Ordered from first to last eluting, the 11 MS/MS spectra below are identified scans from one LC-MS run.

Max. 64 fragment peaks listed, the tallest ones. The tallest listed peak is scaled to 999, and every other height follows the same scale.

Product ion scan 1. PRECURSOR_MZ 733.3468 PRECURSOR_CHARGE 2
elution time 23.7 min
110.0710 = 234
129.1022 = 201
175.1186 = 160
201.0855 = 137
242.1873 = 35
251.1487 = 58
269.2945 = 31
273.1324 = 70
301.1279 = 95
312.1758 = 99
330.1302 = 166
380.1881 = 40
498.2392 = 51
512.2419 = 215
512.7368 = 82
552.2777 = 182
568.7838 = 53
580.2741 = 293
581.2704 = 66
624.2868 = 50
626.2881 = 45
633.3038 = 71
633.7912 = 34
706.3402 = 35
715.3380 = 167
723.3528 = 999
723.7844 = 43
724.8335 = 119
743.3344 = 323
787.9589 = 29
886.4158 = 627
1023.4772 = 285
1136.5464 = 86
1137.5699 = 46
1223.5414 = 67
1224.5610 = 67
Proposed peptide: AEELHYPQGEHR
ID confidence: 0.99
Modified residues: none
Mass error: +3.0 ppm
Protein: Reticulocalbin-2 (Rcn2, Q62703)
Location: 28-39
Annotation: {"175.1186": "y(1)", "312.1758": "y(2)", "498.2392": "y(4)", "626.2881": "y(5)", "723.3528": "y(6)", "886.4158": "y(7)", "1023.4772": "y(8)", "512.2419": "y(8)^2", "1136.5464": "y(9)", "568.7838": "y(9)^2", "633.3038": "y(10)^2", "201.0855": "b(2)", "330.1302": "b(3)", "580.2741": "b(5)", "743.3344": "b(6)", "552.2777": "a(5)", "715.3380": "a(6)", "724.8335": "precursor-17^2", "251.1487": "LH internal", "273.1324": "HY-28 internal", "301.1279": "HY internal", "110.0710": "immonium H"}

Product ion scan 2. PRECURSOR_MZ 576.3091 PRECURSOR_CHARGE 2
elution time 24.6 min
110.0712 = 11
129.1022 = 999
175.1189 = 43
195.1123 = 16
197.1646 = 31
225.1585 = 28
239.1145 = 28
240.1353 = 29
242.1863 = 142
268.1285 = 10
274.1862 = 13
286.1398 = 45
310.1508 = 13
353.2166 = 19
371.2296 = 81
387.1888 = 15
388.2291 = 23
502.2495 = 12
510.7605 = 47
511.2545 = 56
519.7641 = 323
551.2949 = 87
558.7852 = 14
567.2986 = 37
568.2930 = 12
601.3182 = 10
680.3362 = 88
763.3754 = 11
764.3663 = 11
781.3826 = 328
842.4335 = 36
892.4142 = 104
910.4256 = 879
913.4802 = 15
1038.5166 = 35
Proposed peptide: LKETEYNVR
ID confidence: 0.99
Modified residues: none
Mass error: +4.7 ppm
Protein: Arginase-1 (Arg1, P07824)
Location: 40-48
Annotation: {"175.1189": "y(1)", "274.1862": "y(2)", "388.2291": "y(3)", "551.2949": "y(4)", "680.3362": "y(5)", "781.3826": "y(6)", "910.4256": "y(7)", "1038.5166": "y(8)", "519.7641": "y(8)^2", "242.1863": "b(2)", "371.2296": "b(3)", "601.3182": "b(5)", "763.3754": "y(6)-18", "892.4142": "y(7)-18", "510.7605": "y(8)-18^2", "511.2545": "y(8)-17^2", "225.1585": "b(2)-17", "353.2166": "b(3)-18", "567.2986": "precursor-18^2"}

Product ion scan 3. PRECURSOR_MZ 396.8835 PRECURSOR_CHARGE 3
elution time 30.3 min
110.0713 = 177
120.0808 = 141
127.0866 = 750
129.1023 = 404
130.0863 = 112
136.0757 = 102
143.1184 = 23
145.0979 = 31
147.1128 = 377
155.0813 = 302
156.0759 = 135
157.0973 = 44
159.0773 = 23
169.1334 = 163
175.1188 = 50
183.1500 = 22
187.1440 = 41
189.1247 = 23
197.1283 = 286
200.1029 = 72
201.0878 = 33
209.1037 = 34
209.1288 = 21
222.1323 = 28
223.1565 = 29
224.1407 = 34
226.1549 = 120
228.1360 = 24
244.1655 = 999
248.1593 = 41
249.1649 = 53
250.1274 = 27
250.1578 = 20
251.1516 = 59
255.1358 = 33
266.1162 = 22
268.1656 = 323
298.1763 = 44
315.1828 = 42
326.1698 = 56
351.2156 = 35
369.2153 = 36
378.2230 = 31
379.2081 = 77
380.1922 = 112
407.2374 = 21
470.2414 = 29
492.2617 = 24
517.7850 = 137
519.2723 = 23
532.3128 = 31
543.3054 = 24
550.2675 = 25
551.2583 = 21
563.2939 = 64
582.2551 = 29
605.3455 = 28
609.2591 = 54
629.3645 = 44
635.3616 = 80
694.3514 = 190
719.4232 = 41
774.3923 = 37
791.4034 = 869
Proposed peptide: GPPPRPDLDPK
ID confidence: 0.85
Modified residues: none
Mass error: -1.0 ppm
Protein: TAP binding protein (Tapbp, A0ABK0LGP5)
Location: 105-115
Annotation: {"147.1128": "y(1)", "244.1655": "y(2)", "517.7850": "y(9)^2", "155.0813": "b(2)", "129.1023": "y(1)-18", "130.0863": "y(1)-17", "226.1549": "y(2)-18", "127.0866": "a(2)", "224.1407": "a(3)", "326.1698": "PDL internal", "351.2156": "PPR internal", "563.2939": "PPRPD internal", "694.3514": "PRPDLD internal"}

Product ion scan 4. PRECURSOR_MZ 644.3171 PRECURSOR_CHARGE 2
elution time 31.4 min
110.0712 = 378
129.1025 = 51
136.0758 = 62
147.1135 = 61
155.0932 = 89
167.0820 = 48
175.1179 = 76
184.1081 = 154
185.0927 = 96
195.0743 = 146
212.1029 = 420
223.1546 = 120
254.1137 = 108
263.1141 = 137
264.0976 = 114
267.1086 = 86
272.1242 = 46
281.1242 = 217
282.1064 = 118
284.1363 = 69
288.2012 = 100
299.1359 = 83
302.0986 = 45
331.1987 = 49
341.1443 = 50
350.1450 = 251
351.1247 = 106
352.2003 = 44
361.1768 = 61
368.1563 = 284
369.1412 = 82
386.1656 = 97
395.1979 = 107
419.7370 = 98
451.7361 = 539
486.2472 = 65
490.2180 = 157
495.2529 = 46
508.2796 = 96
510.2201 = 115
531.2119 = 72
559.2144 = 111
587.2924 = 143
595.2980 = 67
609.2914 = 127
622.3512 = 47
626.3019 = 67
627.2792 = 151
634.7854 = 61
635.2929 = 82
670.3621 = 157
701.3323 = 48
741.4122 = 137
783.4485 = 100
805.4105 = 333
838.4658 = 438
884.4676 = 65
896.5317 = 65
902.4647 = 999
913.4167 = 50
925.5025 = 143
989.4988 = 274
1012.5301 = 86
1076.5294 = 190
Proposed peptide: NPSSPPVVDTM(+15.99)K
ID confidence: 0.99
Modified residues: oxidation on M11
Mass error: +1.5 ppm
Annotation: {"147.1135": "y(1)", "395.1979": "y(3)", "510.2201": "y(4)", "609.2914": "y(5)", "805.4105": "y(7)", "902.4647": "y(8)", "451.7361": "y(8)^2", "989.4988": "y(9)", "495.2529": "y(9)^2", "1076.5294": "y(10)", "587.2924": "y(11)^2", "212.1029": "b(2)", "299.1359": "b(3)", "386.1656": "b(4)", "129.1025": "y(1)-18", "331.1987": "y(3)-64", "741.4122": "y(7)-64", "838.4658": "y(8)-64", "419.7370": "y(8)-64^2", "925.5025": "y(9)-64", "486.2472": "y(9)-18^2", "1012.5301": "y(10)-64", "195.0743": "b(2)-17", "281.1242": "b(3)-18", "282.1064": "b(3)-17", "368.1563": "b(4)-18", "369.1412": "b(4)-17", "184.1081": "a(2)", "167.0820": "PS-18 internal", "185.0927": "PS internal", "254.1137": "PSS-18 internal", "272.1242": "PSS internal", "508.2796": "PPVVD internal"}

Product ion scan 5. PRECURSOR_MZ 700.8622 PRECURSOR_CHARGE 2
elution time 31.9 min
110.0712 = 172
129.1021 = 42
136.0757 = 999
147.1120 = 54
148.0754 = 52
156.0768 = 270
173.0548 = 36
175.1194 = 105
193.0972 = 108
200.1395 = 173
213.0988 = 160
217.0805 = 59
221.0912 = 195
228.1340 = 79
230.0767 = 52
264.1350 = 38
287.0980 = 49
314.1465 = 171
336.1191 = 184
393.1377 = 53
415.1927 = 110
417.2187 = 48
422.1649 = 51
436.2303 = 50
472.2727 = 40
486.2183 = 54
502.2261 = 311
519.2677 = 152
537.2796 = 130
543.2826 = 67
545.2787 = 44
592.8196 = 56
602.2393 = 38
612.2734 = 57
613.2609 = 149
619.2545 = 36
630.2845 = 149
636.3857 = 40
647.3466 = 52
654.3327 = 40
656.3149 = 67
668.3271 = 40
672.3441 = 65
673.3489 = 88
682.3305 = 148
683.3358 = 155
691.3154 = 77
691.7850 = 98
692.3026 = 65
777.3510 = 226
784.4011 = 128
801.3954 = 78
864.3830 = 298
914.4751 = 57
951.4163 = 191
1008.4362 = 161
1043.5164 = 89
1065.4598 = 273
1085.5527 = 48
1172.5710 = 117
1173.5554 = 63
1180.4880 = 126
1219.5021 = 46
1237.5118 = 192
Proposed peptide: SEVSTIHLQSSGR
ID confidence: 0.90
Modified residues: none
Mass error: +3.1 ppm
Annotation: {"175.1194": "y(1)", "647.3466": "y(6)", "784.4011": "y(7)", "1085.5527": "y(10)", "543.2826": "y(10)^2", "592.8196": "y(11)^2", "217.0805": "b(2)", "486.2183": "b(5)-18", "110.0712": "immonium H"}
Apparently also in the isolation window: NIEELQQQNQR/2 at m/z 700.35, with b(2) 228.1340, y(3) 417.2187, y(4) 545.2787, y(6) 801.3954, y(7) 914.4751, y(8) 1043.5164

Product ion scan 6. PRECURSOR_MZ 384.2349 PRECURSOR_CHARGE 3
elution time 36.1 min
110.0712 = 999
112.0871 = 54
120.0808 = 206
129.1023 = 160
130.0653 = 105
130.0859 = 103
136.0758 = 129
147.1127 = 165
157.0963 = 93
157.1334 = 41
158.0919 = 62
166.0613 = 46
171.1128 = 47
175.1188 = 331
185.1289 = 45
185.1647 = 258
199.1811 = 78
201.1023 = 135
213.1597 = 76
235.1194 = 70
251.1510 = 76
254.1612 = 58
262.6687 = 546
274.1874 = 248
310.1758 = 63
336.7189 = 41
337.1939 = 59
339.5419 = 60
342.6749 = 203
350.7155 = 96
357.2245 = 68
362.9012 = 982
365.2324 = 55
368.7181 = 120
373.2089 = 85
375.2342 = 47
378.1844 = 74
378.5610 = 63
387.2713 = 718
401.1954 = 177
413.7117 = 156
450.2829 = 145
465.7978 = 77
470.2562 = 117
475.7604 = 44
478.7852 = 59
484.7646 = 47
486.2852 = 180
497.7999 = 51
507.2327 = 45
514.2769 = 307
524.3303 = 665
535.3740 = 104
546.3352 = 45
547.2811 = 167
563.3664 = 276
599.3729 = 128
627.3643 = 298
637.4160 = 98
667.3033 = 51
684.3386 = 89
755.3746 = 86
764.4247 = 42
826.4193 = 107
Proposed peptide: RPM(+15.99)LLHLVR
ID confidence: 0.99
Modified residues: oxidation on M3
Mass error: +2.1 ppm
Protein: Microsomal triglyceride transfer protein large subunit (Mttp, D4A1W8)
Location: 121-129
Annotation: {"175.1188": "y(1)", "274.1874": "y(2)", "387.2713": "y(3)", "524.3303": "y(4)", "262.6687": "y(4)^2", "637.4160": "y(5)", "497.7999": "y(8)^2", "254.1612": "b(2)", "401.1954": "b(3)", "201.1023": "b(3)^2", "514.2769": "b(4)", "627.3643": "b(5)", "764.4247": "b(6)", "158.0919": "y(1)-17", "465.7978": "y(8)-64^2", "450.2829": "b(4)-64", "563.3664": "b(5)-64", "486.2852": "a(4)", "599.3729": "a(5)", "362.9012": "precursor-64^3", "378.5610": "precursor-17^3", "185.1647": "LV-28 internal", "213.1597": "LV internal", "251.1510": "LH internal", "110.0712": "immonium H", "112.0871": "immonium R-17"}

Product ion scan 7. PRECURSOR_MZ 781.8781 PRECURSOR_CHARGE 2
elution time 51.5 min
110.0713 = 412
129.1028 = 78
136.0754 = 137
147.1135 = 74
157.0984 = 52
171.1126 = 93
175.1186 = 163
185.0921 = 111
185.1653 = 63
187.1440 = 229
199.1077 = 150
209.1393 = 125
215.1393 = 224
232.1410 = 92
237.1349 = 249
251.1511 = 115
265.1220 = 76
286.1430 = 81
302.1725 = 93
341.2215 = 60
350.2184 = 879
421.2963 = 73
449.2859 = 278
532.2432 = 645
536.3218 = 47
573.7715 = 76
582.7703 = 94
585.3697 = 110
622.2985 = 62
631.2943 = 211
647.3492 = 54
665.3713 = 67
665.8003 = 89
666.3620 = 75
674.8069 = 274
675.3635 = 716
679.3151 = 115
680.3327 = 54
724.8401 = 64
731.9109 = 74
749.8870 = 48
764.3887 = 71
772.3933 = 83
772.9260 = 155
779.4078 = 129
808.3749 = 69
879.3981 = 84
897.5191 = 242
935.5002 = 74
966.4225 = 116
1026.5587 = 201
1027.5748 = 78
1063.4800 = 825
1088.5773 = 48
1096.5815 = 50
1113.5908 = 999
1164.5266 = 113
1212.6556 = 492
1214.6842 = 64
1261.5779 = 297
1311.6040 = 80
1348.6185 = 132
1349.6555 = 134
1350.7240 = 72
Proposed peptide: TLSPTPSAEGFQDGR
ID confidence: 0.99
Modified residues: none
Mass error: +2.8 ppm
Protein: Actin-binding LIM protein 1 (Ablim1, A0A8I5Y6A1)
Location: 500-514
Annotation: {"175.1186": "y(1)", "232.1410": "y(2)", "622.2985": "y(5)", "679.3151": "y(6)", "879.3981": "y(8)", "966.4225": "y(9)", "1063.4800": "y(10)", "532.2432": "y(10)^2", "1164.5266": "y(11)", "582.7703": "y(11)^2", "1261.5779": "y(12)", "631.2943": "y(12)^2", "1348.6185": "y(13)", "674.8069": "y(13)^2", "215.1393": "b(2)", "302.1725": "b(3)", "573.7715": "y(11)-18^2", "665.8003": "y(13)-18^2", "187.1440": "a(2)"}

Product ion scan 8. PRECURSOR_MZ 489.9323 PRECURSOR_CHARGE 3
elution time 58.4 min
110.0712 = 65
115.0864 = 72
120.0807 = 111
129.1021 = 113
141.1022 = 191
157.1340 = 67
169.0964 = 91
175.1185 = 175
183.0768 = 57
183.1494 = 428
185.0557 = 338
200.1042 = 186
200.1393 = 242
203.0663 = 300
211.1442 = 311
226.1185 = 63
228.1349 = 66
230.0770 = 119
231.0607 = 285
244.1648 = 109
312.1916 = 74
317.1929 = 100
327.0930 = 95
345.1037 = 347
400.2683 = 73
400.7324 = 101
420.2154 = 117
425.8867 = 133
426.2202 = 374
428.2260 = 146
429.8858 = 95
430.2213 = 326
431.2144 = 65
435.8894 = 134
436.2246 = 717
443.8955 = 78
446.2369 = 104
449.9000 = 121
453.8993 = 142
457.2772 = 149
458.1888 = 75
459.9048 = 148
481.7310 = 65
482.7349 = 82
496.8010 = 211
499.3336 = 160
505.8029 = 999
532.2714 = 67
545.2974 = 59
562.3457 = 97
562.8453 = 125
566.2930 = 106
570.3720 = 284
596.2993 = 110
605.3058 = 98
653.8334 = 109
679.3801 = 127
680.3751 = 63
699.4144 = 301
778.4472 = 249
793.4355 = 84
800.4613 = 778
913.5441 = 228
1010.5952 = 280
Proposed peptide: DDNLPLTEAVRPK
ID confidence: 0.99
Modified residues: none
Mass error: +1.5 ppm
Protein: Synapse-associated protein 1 (Syap1, A6K2N4)
Location: 244-256
Annotation: {"244.1648": "y(2)", "400.2683": "y(3)", "499.3336": "y(4)", "570.3720": "y(5)", "699.4144": "y(6)", "800.4613": "y(7)", "400.7324": "y(7)^2", "913.5441": "y(8)", "457.2772": "y(8)^2", "1010.5952": "y(9)", "505.8029": "y(9)^2", "562.3457": "y(10)^2", "231.0607": "b(2)", "345.1037": "b(3)", "458.1888": "b(4)", "129.1021": "y(1)-18", "496.8010": "y(9)-18^2", "327.0930": "b(3)-18", "203.0663": "a(2)", "183.1494": "LP-28 internal", "200.1393": "NL-28 internal", "211.1442": "LP internal", "228.1349": "NL internal", "230.0770": "DN internal", "312.1916": "PLT internal", "562.8453": "y(10)^2+i"}

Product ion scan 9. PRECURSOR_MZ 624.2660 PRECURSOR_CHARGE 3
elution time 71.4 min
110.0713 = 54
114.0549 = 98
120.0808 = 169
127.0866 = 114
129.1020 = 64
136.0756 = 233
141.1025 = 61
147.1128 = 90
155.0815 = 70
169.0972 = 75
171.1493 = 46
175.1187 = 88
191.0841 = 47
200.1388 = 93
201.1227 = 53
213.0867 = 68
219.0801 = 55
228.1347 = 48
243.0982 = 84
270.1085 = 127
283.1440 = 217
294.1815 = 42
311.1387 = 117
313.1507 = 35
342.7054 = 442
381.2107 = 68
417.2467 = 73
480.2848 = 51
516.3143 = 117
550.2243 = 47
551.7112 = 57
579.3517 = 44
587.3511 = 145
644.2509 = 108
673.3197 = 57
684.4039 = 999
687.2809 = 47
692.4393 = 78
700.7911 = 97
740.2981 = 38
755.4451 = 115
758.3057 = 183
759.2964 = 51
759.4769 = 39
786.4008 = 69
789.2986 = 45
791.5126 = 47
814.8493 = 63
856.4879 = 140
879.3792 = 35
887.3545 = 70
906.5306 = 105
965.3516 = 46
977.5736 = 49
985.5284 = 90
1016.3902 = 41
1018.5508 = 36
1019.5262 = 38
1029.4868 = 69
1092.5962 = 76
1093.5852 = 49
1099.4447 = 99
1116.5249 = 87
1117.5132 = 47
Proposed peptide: (+42.01)-AELDIGQHC(+45.99)QVQHC(+45.99)R
ID confidence: 0.90
Modified residues: acetylation on the N-terminus, methylthio (MMTS) blocking on C9 and methylthio (MMTS) blocking on C14
Mass error: +1.0 ppm
Protein: AN1-type zinc finger protein 1 (Zfand1, A6IH39)
Location: 2-16
Annotation: {"175.1187": "y(1)", "965.3516": "y(7)", "551.7112": "y(8)^2", "644.2509": "y(10)^2", "700.7911": "y(11)^2", "758.3057": "y(12)^2", "814.8493": "y(13)^2", "114.0549": "b(1)", "243.0982": "b(2)", "110.0713": "immonium H"}
Apparently also in the isolation window: YFAGTM(+15.99)AEETAPAVLER/3 at m/z 624.63, with b(2) 311.1387, y(3) 417.2467, y(4) 516.3143, y(5) 587.3511, y(6) 684.4039, b(6) 687.2809, y(7) 755.4451, y(8) 856.4879, b(8) 887.3545, y(9) 985.5284

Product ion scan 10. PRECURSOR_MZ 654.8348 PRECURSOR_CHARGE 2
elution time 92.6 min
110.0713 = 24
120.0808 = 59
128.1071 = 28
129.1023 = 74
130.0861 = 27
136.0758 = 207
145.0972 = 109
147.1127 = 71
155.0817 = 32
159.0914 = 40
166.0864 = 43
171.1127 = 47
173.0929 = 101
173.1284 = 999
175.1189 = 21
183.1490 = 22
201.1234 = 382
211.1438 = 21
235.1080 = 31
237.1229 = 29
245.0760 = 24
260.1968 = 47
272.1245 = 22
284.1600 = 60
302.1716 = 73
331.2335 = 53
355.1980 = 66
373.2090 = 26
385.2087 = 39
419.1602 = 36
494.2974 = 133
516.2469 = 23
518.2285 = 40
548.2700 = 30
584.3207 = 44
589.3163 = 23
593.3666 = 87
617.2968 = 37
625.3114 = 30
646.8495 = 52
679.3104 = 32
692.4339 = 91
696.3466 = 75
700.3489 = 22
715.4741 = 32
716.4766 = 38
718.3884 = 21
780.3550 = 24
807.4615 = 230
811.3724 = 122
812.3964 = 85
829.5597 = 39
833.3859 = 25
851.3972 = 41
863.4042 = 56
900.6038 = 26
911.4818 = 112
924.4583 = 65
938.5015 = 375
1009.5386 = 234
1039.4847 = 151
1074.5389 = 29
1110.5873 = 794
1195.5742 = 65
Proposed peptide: LGVDLDAYTWR
ID confidence: 0.90
Modified residues: none
Mass error: +3.1 ppm
Protein: Trifunctional purine biosynthetic protein adenosine-3 (Gart, A6JLG8)
Location: 698-708
Annotation: {"175.1189": "y(1)", "625.3114": "y(4)", "696.3466": "y(5)", "811.3724": "y(6)", "924.4583": "y(7)", "1039.4847": "y(8)", "1195.5742": "y(10)", "171.1127": "b(2)", "385.2087": "b(4)", "136.0758": "immonium Y", "159.0914": "immonium W"}

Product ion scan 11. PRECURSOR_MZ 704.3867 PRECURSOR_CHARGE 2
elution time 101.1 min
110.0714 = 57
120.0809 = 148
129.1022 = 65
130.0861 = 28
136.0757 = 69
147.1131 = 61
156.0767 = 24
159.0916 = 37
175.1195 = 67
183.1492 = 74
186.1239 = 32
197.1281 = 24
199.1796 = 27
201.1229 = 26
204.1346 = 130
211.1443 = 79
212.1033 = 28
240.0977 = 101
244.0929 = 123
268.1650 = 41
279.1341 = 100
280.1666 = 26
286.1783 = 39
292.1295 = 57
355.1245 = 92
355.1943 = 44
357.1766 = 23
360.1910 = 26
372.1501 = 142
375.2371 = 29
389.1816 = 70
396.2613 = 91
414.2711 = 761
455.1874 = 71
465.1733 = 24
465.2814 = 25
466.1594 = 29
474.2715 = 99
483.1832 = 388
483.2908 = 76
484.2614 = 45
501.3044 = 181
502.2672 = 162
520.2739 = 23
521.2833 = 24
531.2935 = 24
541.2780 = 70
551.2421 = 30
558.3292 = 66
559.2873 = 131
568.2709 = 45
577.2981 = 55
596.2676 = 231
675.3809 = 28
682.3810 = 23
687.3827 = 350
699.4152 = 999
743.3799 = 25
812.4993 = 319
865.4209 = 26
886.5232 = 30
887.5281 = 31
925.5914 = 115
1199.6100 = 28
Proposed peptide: (-17.03)-QQDQLLPNLTVR
ID confidence: 0.99
Modified residues: cyclisation to pyroglutamate on the N-terminus
Mass error: +5.0 ppm
Protein: ATP-binding cassette sub-family G member 8 (Abcg8, P58428)
Location: 175-186
Annotation: {"175.1195": "y(1)", "375.2371": "y(3)", "699.4152": "y(6)", "812.4993": "y(7)", "925.5914": "y(8)", "240.0977": "b(2)", "355.1245": "b(3)", "483.1832": "b(4)", "596.2676": "b(5)", "465.1733": "b(4)-18", "466.1594": "b(4)-17", "212.1033": "a(2)", "455.1874": "a(4)", "568.2709": "a(5)", "357.1766": "DQL internal", "372.1501": "QDQ internal"}

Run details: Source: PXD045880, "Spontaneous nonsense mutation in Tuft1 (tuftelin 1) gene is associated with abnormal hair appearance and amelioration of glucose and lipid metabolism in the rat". Organism: Rattus norvegicus. The sample: strain: BXH6 recombinant inbred; material: liver; genotype: wild type. Digestion enzyme: trypsin. Mass spectrometer Orbitrap Exploris 480, fragmentation HCD.